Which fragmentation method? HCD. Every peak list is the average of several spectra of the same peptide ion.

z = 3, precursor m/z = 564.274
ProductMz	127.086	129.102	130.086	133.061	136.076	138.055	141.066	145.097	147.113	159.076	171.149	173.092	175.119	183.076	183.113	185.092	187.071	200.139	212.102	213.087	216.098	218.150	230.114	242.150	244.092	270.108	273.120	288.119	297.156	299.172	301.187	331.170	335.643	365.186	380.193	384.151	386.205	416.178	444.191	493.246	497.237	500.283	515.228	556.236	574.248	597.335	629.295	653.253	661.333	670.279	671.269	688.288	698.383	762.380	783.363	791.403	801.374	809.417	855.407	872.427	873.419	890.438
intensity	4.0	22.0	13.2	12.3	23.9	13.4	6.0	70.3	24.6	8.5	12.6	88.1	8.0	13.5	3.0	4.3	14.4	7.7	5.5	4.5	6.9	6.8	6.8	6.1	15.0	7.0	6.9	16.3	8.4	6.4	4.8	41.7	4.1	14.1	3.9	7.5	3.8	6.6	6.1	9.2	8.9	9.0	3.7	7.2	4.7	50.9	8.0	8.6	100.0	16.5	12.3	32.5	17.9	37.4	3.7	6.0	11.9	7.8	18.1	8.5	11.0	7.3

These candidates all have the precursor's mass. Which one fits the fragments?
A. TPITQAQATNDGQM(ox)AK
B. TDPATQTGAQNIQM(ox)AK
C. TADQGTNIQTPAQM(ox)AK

Answer: C

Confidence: 0.99
Assigned peaks:
- 129.102: y1-H2O+
- 130.086: y1-NH3+
- 141.066: int. GT-H2O
- 145.097: a2+
- 147.113: y1+
- 159.076: int. GT
- 173.092: b2+
- 187.071: int. AD
- 200.139: y2-H2O+
- 212.102: int. QT-H2O
- 216.098: int. TN
- 218.150: y2+
- 230.114: int. QT
- 242.150: int. IQ
- 244.092: int. DQ
- 270.108: b3-H2O+
- 273.120: int. GTN
- 288.119: b3+
- 297.156: int. PAQ
- 299.172: y6-CH4SO++
- 301.187: y3-CH4SO+
- 331.170: y6++
- 365.186: y3+
- 386.205: int. GTNI
- 416.178: b4+
- 444.191: int. PAQM(ox)
- 493.246: y4+
- 500.283: y5-CH4SO+
- 515.228: int. PAQM(ox)A
- 556.236: b6-H2O+
- 574.248: b6+
- 597.335: y6-CH4SO+
- 661.333: y6+
- 670.279: b7-H2O+
- 671.269: b7-NH3+
- 688.288: b7+
- 698.383: y7-CH4SO+
- 762.380: y7+
- 783.363: b8-H2O+
- 801.374: b8+
- 872.427: y8-H2O+
- 873.419: y8-NH3+
- 890.438: y8+